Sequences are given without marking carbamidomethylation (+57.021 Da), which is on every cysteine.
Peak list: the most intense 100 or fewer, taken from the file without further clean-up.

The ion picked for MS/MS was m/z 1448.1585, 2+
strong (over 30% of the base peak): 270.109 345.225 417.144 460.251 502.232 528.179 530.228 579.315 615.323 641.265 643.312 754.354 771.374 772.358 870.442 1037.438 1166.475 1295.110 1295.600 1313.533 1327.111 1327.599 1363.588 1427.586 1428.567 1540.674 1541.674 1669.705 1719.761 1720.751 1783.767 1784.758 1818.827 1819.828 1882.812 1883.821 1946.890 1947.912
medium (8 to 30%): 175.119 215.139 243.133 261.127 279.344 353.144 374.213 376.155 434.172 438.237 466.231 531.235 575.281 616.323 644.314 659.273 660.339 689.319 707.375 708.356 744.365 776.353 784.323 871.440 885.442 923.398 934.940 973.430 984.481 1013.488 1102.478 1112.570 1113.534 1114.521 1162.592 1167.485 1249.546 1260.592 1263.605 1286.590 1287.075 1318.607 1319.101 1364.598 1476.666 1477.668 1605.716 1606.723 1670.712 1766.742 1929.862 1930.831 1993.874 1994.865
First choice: IEPGDM[+15.9949]LLQVNEINFENM[+15.9949]SNDDAVR
Probability: 0.95
Molecular formula: C120H191N33O46S2; Precursor error: -1.3 ppm; Cleavages seen: 19 of 24; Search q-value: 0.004; Protein match: Segment polarity protein dishevelled homolog DVL-3 (DVL3, Q92997); Species: Homo sapiens
Peak labels: y1 = 175.12, a2 = 215.14, b2 = 243.13, internal PGD = 270.11, y3 = 345.23, internal M[+15.9949]LL = 374.21, internal DM[+15.9949]L = 376.16, internal PGDM[+15.9949] = 417.14, y4 = 460.25, internal PGDM[+15.9949]L = 530.23, internal PGDM[+15.9949]L iso1 = 531.24, y5 = 575.28, b6-H2O = 641.27, internal PGDM[+15.9949]LL = 643.31, internal PGDM[+15.9949]LL iso1 = 644.31, b6 = 659.27, y6 = 689.32, b7-CH4SO = 708.36, a7 = 744.37, b7-H2O = 754.35, b7 = 772.36, y7 = 776.35, b8 = 885.44, y8 = 923.40, y9-CH4SO = 973.43, b9 = 1013.49, y9 = 1037.44, y10-CH4SO = 1102.48, b10 = 1112.57, y10 = 1166.48, y10 iso1 = 1167.49, y11-CH4SO = 1249.55, y11 = 1313.53, y23-NH3++ = 1318.61, y23-NH3++ iso1 = 1319.10, y23++ = 1327.11, y12-CH4SO = 1363.59, y12-CH4SO iso1 = 1364.60, y12 = 1427.59, y13-CH4SO = 1476.67, y13-CH4SO iso1 = 1477.67, y13 = 1540.67, y13 iso1 = 1541.67, y14-CH4SO = 1605.72, y14-CH4SO iso1 = 1606.72, y14 = 1669.71, y14 iso1 = 1670.71, y15-CH4SO = 1719.76, y15-CH4SO iso1 = 1720.75, y15-NH3 = 1766.74, y15 = 1783.77, y15 iso1 = 1784.76, y16-CH4SO = 1818.83, y16-CH4SO iso1 = 1819.83, y16 = 1882.81, y16 iso1 = 1883.82, y17-CH4SO = 1946.89, y17-NH3 = 1993.87, y17-NH3 iso1 = 1994.87

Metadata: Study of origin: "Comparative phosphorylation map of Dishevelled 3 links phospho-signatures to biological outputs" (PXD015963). Taxon: Homo sapiens. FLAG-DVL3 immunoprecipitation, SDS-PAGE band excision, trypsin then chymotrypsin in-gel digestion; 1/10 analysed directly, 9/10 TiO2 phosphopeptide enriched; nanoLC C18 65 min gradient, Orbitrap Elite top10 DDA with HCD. Sample details: strain: HEK293T; material: cells, anti-FLAG immunoprecipitate (DVL3 gel band); genotype: FLAG-DVL3 overexpression; treatment: PLK1 co-expression; extract: unenriched digest. Proteins were proteolysed with trypsin. Instrument: LTQ Orbitrap Elite; fragmentation: HCD.